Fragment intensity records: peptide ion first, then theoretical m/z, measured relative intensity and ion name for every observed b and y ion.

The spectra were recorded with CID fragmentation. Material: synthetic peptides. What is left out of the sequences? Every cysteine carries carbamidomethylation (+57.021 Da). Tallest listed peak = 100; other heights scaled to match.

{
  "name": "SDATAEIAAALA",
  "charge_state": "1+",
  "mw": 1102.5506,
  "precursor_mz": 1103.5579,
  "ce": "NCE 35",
  "peak_list": [[658.377, 2.0, "y7"], [759.352, 3.0, "b8"], [830.389, 12.0, "b9"], [901.426, 70.0, "b10"], [1014.510, 100.0, "b11"], [1016.526, 4.0, "y11"]]
}

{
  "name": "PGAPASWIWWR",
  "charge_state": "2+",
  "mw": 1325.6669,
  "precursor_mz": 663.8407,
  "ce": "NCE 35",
  "peak_list": [[226.119, 18.0, "b3"], [323.171, 3.0, "b4"], [361.198, 11.0, "y2"], [394.208, 6.0, "b5"], [481.241, 5.0, "b6"], [547.278, 32.0, "y3"], [551.285, 46.0, "y8++"], [586.804, 22.0, "y9++"], [615.314, 1.0, "y10++"], [660.362, 2.0, "y4"], [780.404, 10.0, "b8"], [846.441, 22.0, "y5"], [933.473, 25.0, "y6"], [966.483, 8.0, "b9"], [1004.510, 12.0, "y7"], [1101.563, 100.0, "y8"], [1152.562, 5.0, "b10"], [1172.600, 7.0, "y9"], [1229.621, 10.0, "y10"]]
}

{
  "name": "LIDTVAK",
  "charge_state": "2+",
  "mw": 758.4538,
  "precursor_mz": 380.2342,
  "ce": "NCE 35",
  "peak_list": [[227.175, 24.0, "b2"], [342.202, 2.0, "b3"], [418.266, 3.0, "y4"], [533.293, 100.0, "y5"], [646.377, 9.0, "y6"]]
}

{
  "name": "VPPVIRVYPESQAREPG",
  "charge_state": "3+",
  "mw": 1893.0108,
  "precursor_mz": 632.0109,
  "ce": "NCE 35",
  "peak_list": [[197.128, 2.0, "b2"], [462.787, 3.0, "b8++"], [485.733, 2.0, "y9++"], [567.265, 1.0, "y10++"], [751.392, 1.0, "y13++"], [800.926, 1.0, "y14++"], [849.452, 100.0, "y15++"], [861.470, 2.0, "b15++"], [897.979, 2.0, "y16++"], [970.459, 2.0, "y9"]]
}

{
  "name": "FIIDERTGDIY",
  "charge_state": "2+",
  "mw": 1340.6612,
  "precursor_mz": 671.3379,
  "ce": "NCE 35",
  "peak_list": [[261.160, 21.0, "b2"], [295.165, 32.0, "y2"], [374.244, 4.0, "b3"], [410.192, 2.0, "y3"], [427.206, 3.0, "y7++"], [467.214, 3.0, "y4"], [489.271, 7.0, "b4"], [524.259, 100.0, "b9++"], [541.262, 10.0, "y9++"], [568.261, 5.0, "y5"], [580.801, 43.0, "b10++"], [597.804, 1.0, "y10++"], [618.313, 4.0, "b5"], [724.362, 8.0, "y6"], [774.414, 11.0, "b6"], [853.405, 12.0, "y7"], [875.462, 6.0, "b7"], [932.484, 6.0, "b8"], [968.432, 29.0, "y8"], [1047.510, 38.0, "b9"], [1081.516, 56.0, "y9"], [1160.595, 19.0, "b10"]]
}

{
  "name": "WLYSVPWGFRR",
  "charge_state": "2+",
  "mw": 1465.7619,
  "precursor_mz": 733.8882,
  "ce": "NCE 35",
  "peak_list": [[300.171, 26.1, "b2"], [361.198, 3.1, "y5++"], [409.725, 27.7, "y6++"], [459.259, 12.3, "y7++"], [463.234, 16.9, "b3"], [478.288, 1.5, "y3"], [502.775, 12.3, "y8++"], [535.310, 7.7, "y4"], [550.266, 7.7, "b4"], [584.307, 47.7, "y9++"], [640.849, 24.6, "y10++"], [646.832, 3.1, "b10++"], [649.334, 9.2, "b5"], [721.389, 6.2, "y5"], [818.442, 100.0, "y6"], [917.510, 9.2, "y7"], [1004.542, 13.8, "y8"], [1167.606, 15.4, "y9"], [1292.657, 26.1, "b10"]]
}

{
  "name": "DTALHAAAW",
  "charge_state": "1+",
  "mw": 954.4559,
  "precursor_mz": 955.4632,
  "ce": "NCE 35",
  "peak_list": [[538.262, 17.0, "b5"], [555.267, 10.0, "y5"], [609.299, 37.0, "b6"], [668.352, 3.0, "y6"], [680.336, 57.0, "b7"], [739.389, 2.0, "y7"], [751.373, 100.0, "b8"], [840.436, 6.0, "y8"]]
}

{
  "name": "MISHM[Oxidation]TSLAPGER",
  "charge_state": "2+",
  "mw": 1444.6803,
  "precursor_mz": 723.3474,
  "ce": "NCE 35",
  "peak_list": [[245.132, 2.7, "b2"], [332.164, 1.4, "b3"], [458.236, 100.0, "y4"], [459.215, 13.5, "b8++"], [469.223, 10.8, "b4"], [529.273, 48.7, "y5"], [543.260, 2.7, "b10++"], [557.769, 37.8, "y10++"], [571.770, 2.7, "b11++"], [601.285, 95.9, "y11++"], [616.258, 17.6, "b5"], [636.292, 4.1, "b12++"], [642.357, 20.3, "y6"], [657.827, 6.8, "y12++"], [717.306, 5.4, "b6"], [729.389, 20.3, "y7"], [804.338, 6.8, "b7"], [830.437, 51.4, "y8"], [917.422, 20.3, "b8"], [977.472, 35.1, "y9"], [988.459, 63.5, "b9"], [1085.512, 1.4, "b10"], [1114.531, 5.4, "y10"], [1142.533, 2.7, "b11"], [1201.563, 13.5, "y11"], [1271.576, 6.8, "b12"]]
}

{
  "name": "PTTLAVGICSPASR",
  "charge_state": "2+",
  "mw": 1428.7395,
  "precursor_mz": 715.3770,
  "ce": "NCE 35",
  "peak_list": [[300.155, 2.0, "b3"], [395.697, 3.0, "y7++"], [413.239, 5.0, "b4"], [424.208, 1.0, "y8++"], [430.241, 11.0, "y4"], [473.742, 1.0, "y9++"], [484.277, 16.0, "b5"], [517.273, 18.0, "y5"], [565.803, 11.0, "y11++"], [583.345, 25.0, "b6"], [616.327, 1.0, "y12++"], [640.366, 8.0, "b7"], [677.304, 37.0, "y6"], [753.451, 9.0, "b8"], [790.388, 19.0, "y7"], [847.409, 100.0, "y8"], [913.481, 7.0, "b9"], [946.477, 43.0, "y9"], [1000.513, 5.0, "b10"], [1017.515, 22.0, "y10"], [1130.599, 5.0, "y11"], [1231.646, 5.0, "y12"], [1255.635, 1.0, "b13"]]
}